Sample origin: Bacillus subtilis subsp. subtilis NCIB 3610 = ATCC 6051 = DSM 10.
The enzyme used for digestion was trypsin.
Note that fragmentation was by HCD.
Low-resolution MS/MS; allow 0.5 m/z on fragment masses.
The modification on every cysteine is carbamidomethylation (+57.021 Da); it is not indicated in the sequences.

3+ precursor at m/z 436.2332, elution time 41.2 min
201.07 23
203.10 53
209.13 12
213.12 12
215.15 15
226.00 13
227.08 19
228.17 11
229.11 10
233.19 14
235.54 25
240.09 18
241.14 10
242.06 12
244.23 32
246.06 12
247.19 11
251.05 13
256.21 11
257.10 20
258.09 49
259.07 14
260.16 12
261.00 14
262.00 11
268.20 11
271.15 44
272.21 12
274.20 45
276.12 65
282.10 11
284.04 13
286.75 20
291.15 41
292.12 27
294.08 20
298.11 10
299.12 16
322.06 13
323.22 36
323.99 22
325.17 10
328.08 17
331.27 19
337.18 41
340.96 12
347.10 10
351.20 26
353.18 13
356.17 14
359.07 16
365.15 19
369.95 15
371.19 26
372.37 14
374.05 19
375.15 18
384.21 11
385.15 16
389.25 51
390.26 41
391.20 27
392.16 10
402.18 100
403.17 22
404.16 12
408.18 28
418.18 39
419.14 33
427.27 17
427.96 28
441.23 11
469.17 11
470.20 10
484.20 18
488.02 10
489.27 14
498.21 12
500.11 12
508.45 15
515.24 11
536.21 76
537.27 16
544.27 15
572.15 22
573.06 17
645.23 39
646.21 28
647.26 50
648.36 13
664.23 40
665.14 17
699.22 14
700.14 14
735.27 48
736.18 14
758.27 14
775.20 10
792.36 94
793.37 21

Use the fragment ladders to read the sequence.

Precursor neutral mass is 1305.678 Da (m/z 436.2332, charge state 3+).

Beginning at water plus a proton (19.018), read the y ions from the C-terminus:
y2 276.12: +257.10 = a gap, perhaps A + W, or C(+57.02) + P, or E + K/Q, or R + T
y3 389.25: +113.13 = L/I
y4 536.21: +146.96 = F
y5 664.23: +128.02 = K/Q
y6 735.27: +71.04 = A
y7 792.36: +57.09 = G
Gap from the last y ion to MH+: 514.33 = a gap of unknown composition

Reading the b ions from the N-terminus, with a proton (1.007) as the start:
b2 203.10: +202.09 = a gap, perhaps A + M, or D + S, or T + T
b3 274.20: +71.10 = A
b4 402.18: +127.98 = K/Q
b5 515.24: +113.06 = L/I

Partial sequence: [202.09 Da]A(K/Q)LGA(K/Q)FL[257.10 Da]. Leu and Ile weigh the same, so both are written L.

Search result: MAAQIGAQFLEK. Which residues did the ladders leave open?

- MA: calculated 202.078, observed 202.09
- EK: calculated 257.138, observed 257.10
Its calculated mass is 1305.675 Da, and the precursor gives 1305.678.

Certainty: 99%
Fragment annotation:
203.10 b2
246.06 a3
274.20 b3
276.12 y2
286.75 b6(2+)
371.19 y3-H2O
385.15 b4-NH3
389.25 y3
402.18 b4
403.17 b4 isotope
498.21 b5-NH3
515.24 b5
536.21 y4
537.27 y4 isotope
664.23 y5
665.14 y5 isotope
735.27 y6
736.18 y6 isotope
792.36 y7
793.37 y7 isotope